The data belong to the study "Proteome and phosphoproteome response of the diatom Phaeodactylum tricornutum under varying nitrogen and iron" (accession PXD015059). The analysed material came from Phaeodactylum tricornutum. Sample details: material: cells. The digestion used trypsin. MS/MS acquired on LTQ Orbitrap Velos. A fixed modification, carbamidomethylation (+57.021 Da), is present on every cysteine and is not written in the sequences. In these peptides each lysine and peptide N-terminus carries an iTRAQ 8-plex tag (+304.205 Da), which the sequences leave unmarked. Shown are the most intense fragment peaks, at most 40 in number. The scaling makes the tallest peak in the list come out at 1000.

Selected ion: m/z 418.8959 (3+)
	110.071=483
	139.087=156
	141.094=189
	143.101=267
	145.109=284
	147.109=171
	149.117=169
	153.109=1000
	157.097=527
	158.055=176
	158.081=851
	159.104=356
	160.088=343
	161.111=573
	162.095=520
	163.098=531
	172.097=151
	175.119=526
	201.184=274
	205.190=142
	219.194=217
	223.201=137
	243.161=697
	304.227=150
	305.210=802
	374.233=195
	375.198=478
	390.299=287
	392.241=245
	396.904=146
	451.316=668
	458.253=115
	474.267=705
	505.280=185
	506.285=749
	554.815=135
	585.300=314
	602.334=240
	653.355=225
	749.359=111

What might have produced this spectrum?
SNFQVAER
Confidence in the match: 99%

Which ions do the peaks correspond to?
175.119,y1
375.198,y3
474.267,y4
392.241,b1
506.285,b2
653.355,b3
585.300,y5-NH3
305.210,cleaved tag

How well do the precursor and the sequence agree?
Using the theoretical m/z of 418.8963, one obtains an error of -1.0 ppm.

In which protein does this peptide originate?
E1 ubiquitin-activating enzyme (hUba1, B7G3Z1), residues 357 to 364.